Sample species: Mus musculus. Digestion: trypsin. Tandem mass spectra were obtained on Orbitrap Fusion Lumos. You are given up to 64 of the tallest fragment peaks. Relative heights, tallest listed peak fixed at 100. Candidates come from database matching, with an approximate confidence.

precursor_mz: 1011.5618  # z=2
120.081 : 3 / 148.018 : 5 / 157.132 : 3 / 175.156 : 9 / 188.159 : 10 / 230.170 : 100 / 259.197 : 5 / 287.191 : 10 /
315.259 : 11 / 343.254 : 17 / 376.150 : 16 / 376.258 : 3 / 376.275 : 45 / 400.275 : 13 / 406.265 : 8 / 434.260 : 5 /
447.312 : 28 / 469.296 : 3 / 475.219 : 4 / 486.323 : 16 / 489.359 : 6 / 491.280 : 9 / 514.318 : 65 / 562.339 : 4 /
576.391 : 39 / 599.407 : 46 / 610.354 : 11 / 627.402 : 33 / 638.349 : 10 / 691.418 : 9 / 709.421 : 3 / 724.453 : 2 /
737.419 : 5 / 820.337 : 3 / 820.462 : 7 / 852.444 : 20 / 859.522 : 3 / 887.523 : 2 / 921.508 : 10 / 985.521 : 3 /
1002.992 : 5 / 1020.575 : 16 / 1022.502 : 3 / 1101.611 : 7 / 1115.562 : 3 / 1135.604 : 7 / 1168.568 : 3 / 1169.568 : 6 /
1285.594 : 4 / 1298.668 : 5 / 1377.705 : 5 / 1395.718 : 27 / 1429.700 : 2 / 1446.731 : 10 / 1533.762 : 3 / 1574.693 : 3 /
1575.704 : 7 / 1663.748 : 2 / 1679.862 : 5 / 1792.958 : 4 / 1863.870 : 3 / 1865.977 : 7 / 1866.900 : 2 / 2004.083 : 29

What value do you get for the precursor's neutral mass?
Taking the proton mass 1.00728 off the m/z and then multiplying by 2 gives 2021.109 Da.

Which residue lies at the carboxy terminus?
Lysine, written K.

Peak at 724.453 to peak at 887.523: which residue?
Gap of 163.070 observed, consistent with residue mass 163.063 for tyrosine (Y).

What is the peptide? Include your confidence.
#1 [TMT6plex]-LGNLPYDVTEDSIK[TMT6plex], firm

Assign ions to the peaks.
376.275: y1, 489.359: y2, 576.391: y3, 691.418: y4, 820.462: y5, 921.508: y6, 1020.575: y7, 1135.604: y8, 1298.668: y9, 1395.718: y10, 1679.862: y13, 343.254: b1, 400.275: b2, 514.318: b3, 627.402: b4, 724.453: b5, 887.523: b6, 1101.611: b8, 1446.731: b11, 1533.762: b12, 1377.705: y10-H2O, 985.521: b7-NH3, 1429.700: b11-NH3, 315.259: a1, 486.323: a3, 599.407: a4, 859.522: a6, 376.150: int PYD, 475.219: int PYDV, 230.170: intact tag